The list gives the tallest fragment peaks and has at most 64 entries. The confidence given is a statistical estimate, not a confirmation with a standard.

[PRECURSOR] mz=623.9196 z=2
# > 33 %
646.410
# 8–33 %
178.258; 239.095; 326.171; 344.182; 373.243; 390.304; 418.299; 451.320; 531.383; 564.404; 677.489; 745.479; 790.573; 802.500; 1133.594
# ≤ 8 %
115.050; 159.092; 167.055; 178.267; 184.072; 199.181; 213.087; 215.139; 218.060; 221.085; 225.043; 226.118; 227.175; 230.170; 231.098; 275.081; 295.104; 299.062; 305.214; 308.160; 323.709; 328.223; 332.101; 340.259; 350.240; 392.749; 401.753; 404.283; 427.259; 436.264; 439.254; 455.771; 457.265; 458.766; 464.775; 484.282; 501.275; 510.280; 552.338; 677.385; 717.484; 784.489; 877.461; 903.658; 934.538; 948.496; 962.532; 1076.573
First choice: ETLLLLLK(+304.21), probability 0.95
Modified residues: a TMTpro tag on K8
Error: +1.1 ppm
Bond coverage: 6 of 7
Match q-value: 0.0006
Observed mass: 1245.825 Da
Order not shown by the fragments: E1-T2
Peak annotations: 564.40 y2, 451.32 y1, 677.49 y3, 326.17 b3-H2O, 790.57 y4, 344.18 b3, 213.09 b2-H2O, 305.21 whole tag, 457.27 b4, 439.25 b4-H2O, 231.10 b2, 552.34 b5-H2O, 328.22 TLL internal, 903.66 y5, 340.26 LLL internal

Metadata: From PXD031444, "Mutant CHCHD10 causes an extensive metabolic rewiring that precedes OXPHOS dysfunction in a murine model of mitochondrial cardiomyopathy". Organism(s): Mus musculus. The sample: material: heart. Digestion enzyme: trypsin. The spectra come from Orbitrap Fusion Lumos, and fragmentation was by HCD.